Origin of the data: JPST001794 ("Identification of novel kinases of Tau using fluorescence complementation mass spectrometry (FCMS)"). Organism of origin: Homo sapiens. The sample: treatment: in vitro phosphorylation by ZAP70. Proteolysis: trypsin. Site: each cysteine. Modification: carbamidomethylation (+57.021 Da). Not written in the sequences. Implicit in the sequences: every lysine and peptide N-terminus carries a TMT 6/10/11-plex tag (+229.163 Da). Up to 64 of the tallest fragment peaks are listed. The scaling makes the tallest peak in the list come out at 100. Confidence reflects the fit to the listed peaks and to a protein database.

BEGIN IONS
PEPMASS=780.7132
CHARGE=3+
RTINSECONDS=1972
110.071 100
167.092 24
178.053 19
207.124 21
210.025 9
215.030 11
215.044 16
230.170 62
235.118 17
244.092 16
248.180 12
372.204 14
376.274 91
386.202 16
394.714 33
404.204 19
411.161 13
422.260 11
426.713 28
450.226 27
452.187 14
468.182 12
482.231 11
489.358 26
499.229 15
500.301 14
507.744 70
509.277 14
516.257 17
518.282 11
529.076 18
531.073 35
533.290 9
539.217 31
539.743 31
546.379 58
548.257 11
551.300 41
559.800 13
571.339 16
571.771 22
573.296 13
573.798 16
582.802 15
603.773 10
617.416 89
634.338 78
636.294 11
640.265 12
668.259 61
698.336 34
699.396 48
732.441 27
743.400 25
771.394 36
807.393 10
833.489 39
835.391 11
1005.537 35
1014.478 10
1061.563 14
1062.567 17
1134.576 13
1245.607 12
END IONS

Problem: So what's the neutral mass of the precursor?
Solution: Computed: 2339.118 Da. Method: (m/z − 1.00728) × 3.

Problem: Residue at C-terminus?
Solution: Lysine, symbol K.

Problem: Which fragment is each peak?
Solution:
mz,ion
110.071,imm(H)
230.170,tag ion
244.092,int. DAG
376.274,y(1)
422.260,a(2)
482.231,b(6)++
489.358,y(2)
533.290,b(3)-H2O
539.743,b(7)++
546.379,y(3)
551.300,b(3)
603.773,b(8)++
617.416,y(4)
634.338,b(4)-CH4SO
698.336,b(4)
732.441,y(5)
771.394,b(5)-CH4SO
833.489,y(6)
835.391,b(5)
1005.537,y(8)
1014.478,b(7)-CH4SO
1134.576,y(9)
1245.607,y(10)-NH3

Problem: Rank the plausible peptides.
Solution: GYTM(ox)HQDQEGDTDAGLK [0.99]